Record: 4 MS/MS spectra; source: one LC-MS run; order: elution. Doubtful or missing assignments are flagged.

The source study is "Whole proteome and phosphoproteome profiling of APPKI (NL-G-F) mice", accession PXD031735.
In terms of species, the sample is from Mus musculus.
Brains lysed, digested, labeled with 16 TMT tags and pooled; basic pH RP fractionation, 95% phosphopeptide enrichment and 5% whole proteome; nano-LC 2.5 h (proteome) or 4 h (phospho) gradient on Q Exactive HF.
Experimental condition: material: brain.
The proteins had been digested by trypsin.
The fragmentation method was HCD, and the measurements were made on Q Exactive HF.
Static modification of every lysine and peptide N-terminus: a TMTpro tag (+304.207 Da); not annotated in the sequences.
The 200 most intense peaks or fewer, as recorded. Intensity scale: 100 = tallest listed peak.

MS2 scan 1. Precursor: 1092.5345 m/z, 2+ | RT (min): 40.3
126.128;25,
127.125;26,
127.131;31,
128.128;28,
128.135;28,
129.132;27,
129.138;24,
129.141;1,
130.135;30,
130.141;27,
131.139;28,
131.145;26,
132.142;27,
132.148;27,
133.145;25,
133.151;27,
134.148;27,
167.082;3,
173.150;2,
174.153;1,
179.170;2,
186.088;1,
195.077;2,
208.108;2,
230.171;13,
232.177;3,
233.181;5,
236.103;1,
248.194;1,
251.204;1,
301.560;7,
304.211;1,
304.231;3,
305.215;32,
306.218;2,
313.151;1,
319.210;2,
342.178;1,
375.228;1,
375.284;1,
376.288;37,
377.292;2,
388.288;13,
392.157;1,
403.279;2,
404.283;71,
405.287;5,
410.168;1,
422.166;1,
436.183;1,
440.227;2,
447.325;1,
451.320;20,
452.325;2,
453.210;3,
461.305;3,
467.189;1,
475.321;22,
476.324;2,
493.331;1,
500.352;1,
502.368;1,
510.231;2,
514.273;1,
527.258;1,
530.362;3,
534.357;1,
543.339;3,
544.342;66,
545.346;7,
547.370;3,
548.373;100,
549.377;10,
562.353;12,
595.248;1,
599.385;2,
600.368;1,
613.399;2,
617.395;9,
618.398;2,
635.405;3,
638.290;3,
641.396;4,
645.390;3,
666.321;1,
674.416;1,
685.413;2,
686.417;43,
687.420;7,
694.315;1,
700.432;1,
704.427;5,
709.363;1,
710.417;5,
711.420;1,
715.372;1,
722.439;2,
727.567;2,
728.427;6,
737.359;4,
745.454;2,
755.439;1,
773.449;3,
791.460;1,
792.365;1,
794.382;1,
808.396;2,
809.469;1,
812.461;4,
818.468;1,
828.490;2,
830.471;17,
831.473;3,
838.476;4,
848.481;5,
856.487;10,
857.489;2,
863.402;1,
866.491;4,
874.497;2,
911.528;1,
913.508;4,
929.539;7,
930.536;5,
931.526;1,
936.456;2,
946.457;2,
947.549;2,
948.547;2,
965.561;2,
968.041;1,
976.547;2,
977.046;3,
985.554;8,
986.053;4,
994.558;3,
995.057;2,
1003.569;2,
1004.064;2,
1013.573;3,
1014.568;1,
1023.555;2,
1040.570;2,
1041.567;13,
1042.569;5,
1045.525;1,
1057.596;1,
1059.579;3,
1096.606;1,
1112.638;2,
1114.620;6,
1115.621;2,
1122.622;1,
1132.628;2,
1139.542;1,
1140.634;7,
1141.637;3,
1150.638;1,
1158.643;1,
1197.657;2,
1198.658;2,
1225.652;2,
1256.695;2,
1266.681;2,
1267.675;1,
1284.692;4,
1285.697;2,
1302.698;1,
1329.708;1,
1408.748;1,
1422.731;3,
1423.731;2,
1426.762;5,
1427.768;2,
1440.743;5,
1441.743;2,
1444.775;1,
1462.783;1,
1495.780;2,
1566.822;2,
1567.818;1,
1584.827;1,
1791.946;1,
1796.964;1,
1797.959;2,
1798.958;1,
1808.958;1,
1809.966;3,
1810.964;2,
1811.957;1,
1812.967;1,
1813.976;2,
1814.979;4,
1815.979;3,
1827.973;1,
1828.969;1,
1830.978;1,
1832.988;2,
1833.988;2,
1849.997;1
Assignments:
  451.320 y1 +K
  548.373 y2 +P
  715.372 y3 +S(+79.97)
  946.457 y6 +GSS
  1045.525 y7 +V
  404.283 b1 +V
  475.321 b2 +A
  1139.542 b8
  530.362 y2-H2O
  617.395 y3-H3PO4
  704.427 y4-H3PO4
  791.460 y5-H3PO4
  848.481 y6-H3PO4
  947.549 y7-H3PO4
  1132.628 y9-H3PO4
  1444.775 y12-H3PO4
  544.342 b3-H3PO4
  641.396 b4-H3PO4
  728.427 b5-H3PO4
  808.396 b5-H2O
  856.487 b6-H3PO4
  936.456 b6-H2O
  913.508 b7-H3PO4
  1041.567 b8-H3PO4
  1140.634 b9-H3PO4
  1197.657 b10-H3PO4
  1284.692 b11-H3PO4
  376.288 a1
  447.325 a2
  186.088 int QG
  313.151 int PSQ
  342.178 int GQVG
  305.215 intact tag
  126.128 tag reporter
  127.125 tag reporter
  127.131 tag reporter
  128.128 tag reporter
  128.135 tag reporter
  129.132 tag reporter
  129.138 tag reporter
  129.141 tag reporter
  130.135 tag reporter
  130.141 tag reporter
  131.139 tag reporter
  131.145 tag reporter
  132.142 tag reporter
  132.148 tag reporter
  133.145 tag reporter
  133.151 tag reporter
  134.148 tag reporter
  306.218 intact tag M+1
  377.292 a1 M+1
  405.287 b1 M+1
  452.325 y1 M+1
  476.324 b2 M+1
  545.346 b3-H3PO4 M+1
  549.377 y2 M+1
  618.398 y3-H3PO4 M+1
  857.489 b6-H3PO4 M+1
  1042.569 b8-H3PO4 M+1
  1141.637 b9-H3PO4 M+1
  1198.658 b10-H3PO4 M+1
  1285.697 b11-H3PO4 M+1
Likeliest peptide: VAS(+79.97)PSQGQVGSSS(+79.97)PK
Assignment confidence: very weak, 25%
Competing matches: VAS(+79.97)PSQGQVGSS(+79.97)SPK, very weak, 25%; VAS(+79.97)PSQGQVGS(+79.97)SSPK, very weak, 20%; VASPS(+79.97)QGQVGSSS(+79.97)PK, very weak, 10%

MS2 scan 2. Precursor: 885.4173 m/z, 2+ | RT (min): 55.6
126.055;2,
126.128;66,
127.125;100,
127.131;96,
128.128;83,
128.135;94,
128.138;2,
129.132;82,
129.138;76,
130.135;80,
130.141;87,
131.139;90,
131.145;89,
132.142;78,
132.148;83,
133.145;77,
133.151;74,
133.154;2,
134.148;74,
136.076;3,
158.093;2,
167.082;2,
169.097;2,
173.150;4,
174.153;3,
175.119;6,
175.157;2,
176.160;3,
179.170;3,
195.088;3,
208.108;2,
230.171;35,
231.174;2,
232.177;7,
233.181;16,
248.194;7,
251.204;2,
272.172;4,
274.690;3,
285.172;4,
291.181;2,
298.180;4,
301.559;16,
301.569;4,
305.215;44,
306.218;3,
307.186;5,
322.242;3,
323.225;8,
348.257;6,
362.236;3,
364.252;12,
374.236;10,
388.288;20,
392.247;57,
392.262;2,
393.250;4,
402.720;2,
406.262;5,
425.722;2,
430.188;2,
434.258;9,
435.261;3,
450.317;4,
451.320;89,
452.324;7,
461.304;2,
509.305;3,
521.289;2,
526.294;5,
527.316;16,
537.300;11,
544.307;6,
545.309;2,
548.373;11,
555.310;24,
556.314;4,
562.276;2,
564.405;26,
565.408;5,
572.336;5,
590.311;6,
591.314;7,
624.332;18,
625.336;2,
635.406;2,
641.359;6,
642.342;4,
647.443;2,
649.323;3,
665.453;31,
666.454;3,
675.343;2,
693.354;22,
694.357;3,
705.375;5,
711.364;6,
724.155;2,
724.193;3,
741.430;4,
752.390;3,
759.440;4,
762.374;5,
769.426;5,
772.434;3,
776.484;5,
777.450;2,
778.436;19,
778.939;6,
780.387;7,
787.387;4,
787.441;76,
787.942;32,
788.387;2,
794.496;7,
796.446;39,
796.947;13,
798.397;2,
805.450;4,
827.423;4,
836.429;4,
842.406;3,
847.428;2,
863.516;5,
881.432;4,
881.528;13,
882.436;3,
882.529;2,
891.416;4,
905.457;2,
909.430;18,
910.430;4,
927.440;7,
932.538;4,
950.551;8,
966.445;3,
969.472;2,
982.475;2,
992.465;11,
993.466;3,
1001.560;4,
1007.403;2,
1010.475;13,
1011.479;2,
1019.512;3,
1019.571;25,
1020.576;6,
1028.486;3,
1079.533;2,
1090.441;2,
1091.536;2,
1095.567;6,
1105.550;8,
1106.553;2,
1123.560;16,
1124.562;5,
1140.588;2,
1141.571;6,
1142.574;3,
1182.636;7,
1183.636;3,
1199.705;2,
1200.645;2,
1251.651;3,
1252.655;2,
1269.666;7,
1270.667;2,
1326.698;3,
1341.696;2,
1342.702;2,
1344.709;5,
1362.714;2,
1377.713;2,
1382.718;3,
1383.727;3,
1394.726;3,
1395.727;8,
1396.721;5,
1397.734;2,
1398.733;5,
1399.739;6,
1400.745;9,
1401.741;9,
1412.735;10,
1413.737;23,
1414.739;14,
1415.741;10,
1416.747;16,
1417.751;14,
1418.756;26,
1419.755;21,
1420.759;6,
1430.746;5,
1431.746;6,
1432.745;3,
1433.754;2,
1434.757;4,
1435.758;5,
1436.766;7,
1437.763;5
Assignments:
  451.320 y1 +K
  564.405 y2 +L
  665.453 y3 +T
  794.496 y4 +E
  392.247 b1 +S
  555.310 b2 +Y
  647.443 y3-H2O
  776.484 y4-H2O
  863.516 y5-H3PO4
  950.551 y6-H3PO4
  537.300 b2-H2O
  624.332 b3-H3PO4
  711.364 b4-H3PO4
  1007.403 b6-H3PO4
  364.252 a1
  527.316 a2
  836.429 parent-H3PO4^2
  136.076 imm. Y
  305.215 intact tag
  126.128 tag reporter
  127.125 tag reporter
  127.131 tag reporter
  128.128 tag reporter
  128.135 tag reporter
  128.138 tag reporter
  129.132 tag reporter
  129.138 tag reporter
  130.135 tag reporter
  130.141 tag reporter
  131.139 tag reporter
  131.145 tag reporter
  132.142 tag reporter
  132.148 tag reporter
  133.145 tag reporter
  133.151 tag reporter
  133.154 tag reporter
  134.148 tag reporter
  306.218 intact tag M+1
  393.250 b1 M+1
  452.324 y1 M+1
  556.314 b2 M+1
  565.408 y2 M+1
  625.336 b3-H3PO4 M+1
  666.454 y3 M+1
Likeliest peptide: SYS(+79.97)SS(+79.97)ETLK
Assignment confidence: weak, 40%
Competing matches: SYSS(+79.97)S(+79.97)ETLK, very weak, 30%; SYS(+79.97)S(+79.97)SETLK, very weak, 25%

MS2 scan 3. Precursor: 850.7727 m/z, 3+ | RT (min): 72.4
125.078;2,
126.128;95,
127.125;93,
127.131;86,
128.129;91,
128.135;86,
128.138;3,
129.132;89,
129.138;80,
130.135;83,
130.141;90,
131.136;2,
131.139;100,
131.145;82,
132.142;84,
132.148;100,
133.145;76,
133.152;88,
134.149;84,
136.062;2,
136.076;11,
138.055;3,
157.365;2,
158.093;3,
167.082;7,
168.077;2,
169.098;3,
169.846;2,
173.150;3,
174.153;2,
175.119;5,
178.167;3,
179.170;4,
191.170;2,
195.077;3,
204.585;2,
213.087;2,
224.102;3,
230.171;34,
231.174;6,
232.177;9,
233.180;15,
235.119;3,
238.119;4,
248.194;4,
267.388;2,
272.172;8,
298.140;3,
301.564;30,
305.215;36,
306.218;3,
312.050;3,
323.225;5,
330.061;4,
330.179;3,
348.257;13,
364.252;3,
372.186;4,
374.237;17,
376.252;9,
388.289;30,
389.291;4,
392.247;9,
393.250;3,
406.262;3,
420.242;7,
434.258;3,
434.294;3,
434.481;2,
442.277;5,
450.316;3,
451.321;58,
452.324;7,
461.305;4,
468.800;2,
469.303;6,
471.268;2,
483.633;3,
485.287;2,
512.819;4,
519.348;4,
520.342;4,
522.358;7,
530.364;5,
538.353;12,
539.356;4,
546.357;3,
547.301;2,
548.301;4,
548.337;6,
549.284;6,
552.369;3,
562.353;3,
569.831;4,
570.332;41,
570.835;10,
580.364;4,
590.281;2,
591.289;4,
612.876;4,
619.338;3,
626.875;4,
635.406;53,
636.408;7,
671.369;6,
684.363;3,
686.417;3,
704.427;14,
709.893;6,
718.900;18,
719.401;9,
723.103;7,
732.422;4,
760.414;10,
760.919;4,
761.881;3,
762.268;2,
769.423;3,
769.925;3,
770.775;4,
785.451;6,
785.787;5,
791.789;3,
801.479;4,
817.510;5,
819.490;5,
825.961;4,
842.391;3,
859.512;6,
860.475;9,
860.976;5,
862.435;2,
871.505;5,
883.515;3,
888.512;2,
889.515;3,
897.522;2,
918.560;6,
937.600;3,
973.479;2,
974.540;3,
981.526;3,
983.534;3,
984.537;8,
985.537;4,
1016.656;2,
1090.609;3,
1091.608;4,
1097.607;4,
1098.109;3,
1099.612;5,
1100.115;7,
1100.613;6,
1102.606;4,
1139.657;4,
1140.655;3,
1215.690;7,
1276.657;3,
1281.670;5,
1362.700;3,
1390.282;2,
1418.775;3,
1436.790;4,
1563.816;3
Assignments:
  451.321 y1 +K
  538.353 y2 +S
  635.406 y3 +P
  376.252 b1 +A
  937.600 b3 +KE
  469.303 b3^2
  512.819 b4^2 +S
  1139.657 b5 +D
  570.332 b5^2
  626.875 b6^2 +L
  434.294 y1-NH3
  520.342 y2-H2O
  704.427 y4-H3PO4
  817.510 y5-H3PO4
  918.560 y6-H3PO4
  1436.790 b8-H3PO4
  718.900 b8-H3PO4^2
  769.423 b9-H3PO4^2
  825.961 b10-H3PO4^2
  348.257 a1
  305.215 intact tag
  126.128 tag reporter
  127.125 tag reporter
  127.131 tag reporter
  128.129 tag reporter
  128.135 tag reporter
  128.138 tag reporter
  129.132 tag reporter
  129.138 tag reporter
  130.135 tag reporter
  130.141 tag reporter
  131.136 tag reporter
  131.139 tag reporter
  131.145 tag reporter
  132.142 tag reporter
  132.148 tag reporter
  133.145 tag reporter
  133.152 tag reporter
  134.149 tag reporter
  306.218 intact tag M+1
  452.324 y1 M+1
  539.356 y2 M+1
  570.835 b5^2 M+1
  636.408 y3 M+1
  719.401 b8-H3PO4^2 M+1
  769.925 b9-H3PO4^2 M+1
  1140.655 b5 M+1
Likeliest peptide: AKESDLS(+79.97)DTLS(+79.97)PSK
Assignment confidence: very strong, 99%
Competing matches: -
Mods: phosphorylation on S7 and phosphorylation on S11 | Formula: C85[13C]21H181N19[15N]6O41P2 | Monoisotopic mass: 2549.2849 Da

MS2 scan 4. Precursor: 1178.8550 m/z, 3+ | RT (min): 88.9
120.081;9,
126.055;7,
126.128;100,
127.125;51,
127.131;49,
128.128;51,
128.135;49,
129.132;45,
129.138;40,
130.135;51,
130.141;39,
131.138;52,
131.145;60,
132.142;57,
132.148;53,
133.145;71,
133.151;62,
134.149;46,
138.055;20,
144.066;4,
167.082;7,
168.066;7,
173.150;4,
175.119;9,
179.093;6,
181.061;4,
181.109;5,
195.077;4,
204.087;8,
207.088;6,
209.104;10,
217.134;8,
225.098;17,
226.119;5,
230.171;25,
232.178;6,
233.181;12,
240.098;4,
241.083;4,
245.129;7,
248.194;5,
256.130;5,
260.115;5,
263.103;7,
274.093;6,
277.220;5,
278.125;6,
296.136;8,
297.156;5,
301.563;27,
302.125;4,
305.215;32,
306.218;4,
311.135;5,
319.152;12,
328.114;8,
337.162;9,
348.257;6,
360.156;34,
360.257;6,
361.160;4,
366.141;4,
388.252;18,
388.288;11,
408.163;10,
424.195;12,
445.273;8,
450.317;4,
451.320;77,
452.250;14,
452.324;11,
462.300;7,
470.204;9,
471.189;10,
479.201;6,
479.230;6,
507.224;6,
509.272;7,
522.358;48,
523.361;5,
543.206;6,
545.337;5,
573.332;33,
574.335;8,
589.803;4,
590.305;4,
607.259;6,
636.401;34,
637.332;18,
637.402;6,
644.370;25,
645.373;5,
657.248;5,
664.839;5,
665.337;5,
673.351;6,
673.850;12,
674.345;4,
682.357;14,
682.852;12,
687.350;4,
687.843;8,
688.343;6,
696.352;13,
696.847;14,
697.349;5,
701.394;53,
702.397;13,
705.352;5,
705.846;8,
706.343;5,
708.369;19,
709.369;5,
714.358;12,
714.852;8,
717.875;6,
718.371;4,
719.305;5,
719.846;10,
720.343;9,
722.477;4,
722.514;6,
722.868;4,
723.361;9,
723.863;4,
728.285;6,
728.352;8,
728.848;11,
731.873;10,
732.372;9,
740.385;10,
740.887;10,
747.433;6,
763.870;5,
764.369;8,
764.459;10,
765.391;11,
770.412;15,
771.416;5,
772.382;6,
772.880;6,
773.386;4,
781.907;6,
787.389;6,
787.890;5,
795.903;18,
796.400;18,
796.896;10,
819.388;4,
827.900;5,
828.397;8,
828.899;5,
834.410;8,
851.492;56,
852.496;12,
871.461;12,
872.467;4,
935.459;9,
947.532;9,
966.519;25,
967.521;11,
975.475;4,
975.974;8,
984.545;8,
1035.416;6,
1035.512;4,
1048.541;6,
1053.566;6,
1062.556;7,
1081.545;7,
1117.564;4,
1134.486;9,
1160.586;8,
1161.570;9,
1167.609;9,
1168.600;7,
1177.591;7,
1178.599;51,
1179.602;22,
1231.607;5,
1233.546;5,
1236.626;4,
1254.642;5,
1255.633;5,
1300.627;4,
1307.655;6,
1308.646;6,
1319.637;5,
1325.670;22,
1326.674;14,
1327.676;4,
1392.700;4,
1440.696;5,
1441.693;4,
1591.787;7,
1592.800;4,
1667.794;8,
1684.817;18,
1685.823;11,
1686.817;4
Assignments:
  451.320 y1 +K
  522.358 y2 +A
  636.401 y3 +N
  764.459 y4 +Q
  851.492 y5 +S
  966.519 y6 +D
  1081.545 y7 +D
  589.803 y8^2 +P
  1325.670 y9 +F
  1440.696 y10 +D
  1684.817 y12 +PF
  452.250 b1 +M(+15.99)
  509.272 b2 +G
  637.332 b3 +Q
  708.369 b4 +A
  765.391 b5 +G
  1233.546 b9
  747.433 y4-NH3
  1160.586 y8-H2O
  1161.570 y8-NH3
  1307.655 y9-H2O
  1308.646 y9-NH3
  1667.794 y12-NH3
  445.273 b2-CH4SO
  573.332 b3-CH4SO
  644.370 b4-CH4SO
  701.394 b5-CH4SO
  834.410 b6-H3PO4
  935.459 b7-H3PO4
  1048.541 b8-H3PO4
  297.156 int AQP
  328.114 int PDD
  337.162 int HAQ
  360.156 int PFD
  507.224 int PFDF
  543.206 int PDDSQ
  657.248 int PDDSQN
  719.305 int PFDFPD
  120.081 imm. F
  305.215 intact tag
  126.128 tag reporter
  127.125 tag reporter
  127.131 tag reporter
  128.128 tag reporter
  128.135 tag reporter
  129.132 tag reporter
  129.138 tag reporter
  130.135 tag reporter
  130.141 tag reporter
  131.138 tag reporter
  131.145 tag reporter
  132.142 tag reporter
  132.148 tag reporter
  133.145 tag reporter
  133.151 tag reporter
  134.149 tag reporter
  306.218 intact tag M+1
  361.160 int PFD M+1
  452.324 y1 M+1
  523.361 y2 M+1
  574.335 b3-CH4SO M+1
  590.305 y8^2 M+1
  637.402 y3 M+1
  645.373 b4-CH4SO M+1
  702.397 b5-CH4SO M+1
  709.369 b4 M+1
  852.496 y5 M+1
  967.521 y6 M+1
  1326.674 y9 M+1
  1327.676 y9 M+2
  1441.693 y10 M+1
  1685.823 y12 M+1
  1686.817 y12 M+2
Likeliest peptide: M(+15.99)GQAGS(+79.97)TISNS(+79.97)HAQPFDFPDDSQNAK
Assignment confidence: very weak, 35%
Competing matches: M(+15.99)GQAGS(+79.97)TIS(+79.97)NSHAQPFDFPDDSQNAK, very weak, 25%; M(+15.99)GQAGST(+79.97)ISNS(+79.97)HAQPFDFPDDSQNAK, very weak, 15%; M(+15.99)GQAGST(+79.97)IS(+79.97)NSHAQPFDFPDDSQNAK, very weak, 15%